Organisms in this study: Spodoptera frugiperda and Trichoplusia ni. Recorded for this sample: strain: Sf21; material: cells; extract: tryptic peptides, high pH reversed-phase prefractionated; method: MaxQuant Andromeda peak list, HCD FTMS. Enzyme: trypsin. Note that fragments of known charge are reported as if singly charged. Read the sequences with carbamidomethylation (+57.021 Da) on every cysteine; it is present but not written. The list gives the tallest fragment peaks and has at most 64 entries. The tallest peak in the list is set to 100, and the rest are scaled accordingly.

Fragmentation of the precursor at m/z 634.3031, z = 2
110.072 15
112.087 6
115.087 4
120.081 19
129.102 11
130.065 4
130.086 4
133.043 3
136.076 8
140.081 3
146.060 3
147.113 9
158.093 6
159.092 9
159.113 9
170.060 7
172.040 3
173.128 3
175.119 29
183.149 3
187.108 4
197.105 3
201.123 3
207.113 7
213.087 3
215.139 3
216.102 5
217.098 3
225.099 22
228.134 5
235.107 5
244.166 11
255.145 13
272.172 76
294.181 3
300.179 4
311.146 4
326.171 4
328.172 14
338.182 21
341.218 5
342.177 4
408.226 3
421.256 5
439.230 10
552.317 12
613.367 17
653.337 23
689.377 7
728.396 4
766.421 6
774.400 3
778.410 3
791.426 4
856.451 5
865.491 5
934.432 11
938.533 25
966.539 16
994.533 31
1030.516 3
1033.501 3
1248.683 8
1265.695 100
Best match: FSVCDNVTTPK
Posterior probability: 0.90
Close rivals: none in contention
Chemical formula: C54H86N14O19S
Observed mass: 1266.592 Da
Fragment assignments:
- F immonium, 120.08
- y1-H2O, 129.10
- y1-NH3, 130.09
- C(cam) immonium, 133.04
- y1, 147.11
- a2, 207.11
- b2-H2O, 217.10
- b2, 235.11
- y2, 244.17
- y7, 774.40
- y8, 934.43
- y9, 1033.50